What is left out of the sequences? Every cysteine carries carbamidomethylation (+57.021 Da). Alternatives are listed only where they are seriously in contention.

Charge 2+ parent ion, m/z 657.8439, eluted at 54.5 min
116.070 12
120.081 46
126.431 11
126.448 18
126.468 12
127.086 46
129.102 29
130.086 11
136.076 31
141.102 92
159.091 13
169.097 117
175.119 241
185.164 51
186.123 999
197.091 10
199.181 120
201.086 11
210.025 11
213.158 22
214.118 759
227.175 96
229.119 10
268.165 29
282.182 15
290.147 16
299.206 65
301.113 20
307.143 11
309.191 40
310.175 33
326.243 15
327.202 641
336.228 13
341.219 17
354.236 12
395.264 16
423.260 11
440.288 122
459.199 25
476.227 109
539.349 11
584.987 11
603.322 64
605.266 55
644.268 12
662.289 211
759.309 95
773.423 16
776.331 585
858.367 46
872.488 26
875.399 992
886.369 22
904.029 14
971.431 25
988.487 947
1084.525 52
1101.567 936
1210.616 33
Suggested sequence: NVLLVNGEWDR, probability 99%
Monoisotopic mass: 1313.6728 Da
Explained intensity: 90%
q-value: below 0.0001
Protein: Uncharacterized protein (SMACR_07629, A0A8S8ZY39)
Residues: 367-377
Organism: Sordaria macrospora
Stretches of unproven order: N1-V2
Ion assignments: immonium W at 159.091; y1 at 175.119; int(VL-CO) at 185.164; a2 at 186.123; b2-NH3 at 197.091; int(LL-CO) at 199.181; int(VL) at 213.158; b2 at 214.118; int(LL) at 227.175; y2 at 290.147; a3 at 299.206; int(NGE) at 301.113; b3-H2O at 309.191; b3-NH3 at 310.175; int(VLL) at 326.243; b3 at 327.202; b4-NH3 at 423.260; b4 at 440.288; y3-NH3 at 459.199; y3 at 476.227; b5 at 539.349; y4 at 605.266; y5 at 662.289; y6-NH3 at 759.309; y6 at 776.331; y7-NH3 at 858.367; y7 at 875.399; y8 at 988.487; y9 at 1101.567

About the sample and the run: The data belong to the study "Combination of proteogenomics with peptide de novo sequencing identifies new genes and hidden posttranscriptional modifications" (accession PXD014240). The origin of the sample is Sordaria macrospora. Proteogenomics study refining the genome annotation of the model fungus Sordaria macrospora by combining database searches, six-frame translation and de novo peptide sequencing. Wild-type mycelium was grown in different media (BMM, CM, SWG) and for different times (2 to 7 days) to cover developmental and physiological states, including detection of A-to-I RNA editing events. Conditions of this sample: strain: R19027 (wild type); genotype: wild type; genome: PRJNA391581; material: mycelium; time: 7 days; medium: BMM liquid medium; method: trypsin digestion, pH 8. Proteins were digested with trypsin.